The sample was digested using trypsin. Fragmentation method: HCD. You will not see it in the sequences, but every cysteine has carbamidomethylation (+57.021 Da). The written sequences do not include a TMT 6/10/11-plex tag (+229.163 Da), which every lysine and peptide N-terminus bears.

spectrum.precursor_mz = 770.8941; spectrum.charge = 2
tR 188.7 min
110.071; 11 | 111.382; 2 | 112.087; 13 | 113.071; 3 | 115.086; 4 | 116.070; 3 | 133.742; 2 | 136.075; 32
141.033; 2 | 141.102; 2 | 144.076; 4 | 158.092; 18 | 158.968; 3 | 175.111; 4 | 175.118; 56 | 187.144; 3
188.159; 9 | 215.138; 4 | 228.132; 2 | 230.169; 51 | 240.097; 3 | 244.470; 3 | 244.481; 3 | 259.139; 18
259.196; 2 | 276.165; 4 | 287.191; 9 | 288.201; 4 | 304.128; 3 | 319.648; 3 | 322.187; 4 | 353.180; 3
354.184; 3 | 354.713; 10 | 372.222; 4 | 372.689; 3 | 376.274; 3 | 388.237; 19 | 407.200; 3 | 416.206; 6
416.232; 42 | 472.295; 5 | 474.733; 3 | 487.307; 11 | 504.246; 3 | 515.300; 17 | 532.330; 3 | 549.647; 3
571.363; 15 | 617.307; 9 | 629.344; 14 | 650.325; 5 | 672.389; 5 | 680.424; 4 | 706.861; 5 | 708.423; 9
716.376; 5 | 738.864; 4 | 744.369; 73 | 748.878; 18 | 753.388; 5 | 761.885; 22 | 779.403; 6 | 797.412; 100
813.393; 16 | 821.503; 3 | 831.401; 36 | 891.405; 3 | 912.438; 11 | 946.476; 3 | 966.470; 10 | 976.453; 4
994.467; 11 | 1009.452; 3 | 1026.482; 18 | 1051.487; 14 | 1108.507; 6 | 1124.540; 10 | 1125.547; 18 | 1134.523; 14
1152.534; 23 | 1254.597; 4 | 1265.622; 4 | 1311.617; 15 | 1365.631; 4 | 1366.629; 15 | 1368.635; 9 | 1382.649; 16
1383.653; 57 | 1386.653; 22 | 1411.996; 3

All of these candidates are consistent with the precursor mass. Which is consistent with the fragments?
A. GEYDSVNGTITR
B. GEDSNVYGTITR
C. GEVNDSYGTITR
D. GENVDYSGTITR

C; GEVNDSYGTITR. b and y ions with a match: 10 for A, 11 for B, 17 for C and 14 for D.

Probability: 0.99
What each peak is:
ion	m/z
y1	175.118
y2	276.165
y7	797.412
y8	912.438
y9	1026.482
y10	1125.547
y11	1254.597
b1	287.191
b2	416.232
b3	515.300
b4	629.344
b5	744.369
b6	831.401
b7	994.467
b8	1051.487
b9	1152.534
b10	1265.622
y1-NH3	158.092
y2-NH3	259.139
y3-NH3	372.222
y7-H2O	779.403
y9-NH3	1009.452
b6-H2O	813.393
b7-H2O	976.453
b9-H2O	1134.523
a1	259.196
a2	388.237
a3	487.307
a5	716.376
a7	966.470
a9	1124.540
parent-H2O++	761.885
internal TI-CO	187.144
internal TI	215.138
R-NH3 immonium	112.087
Y immonium	136.075
intact tag	230.169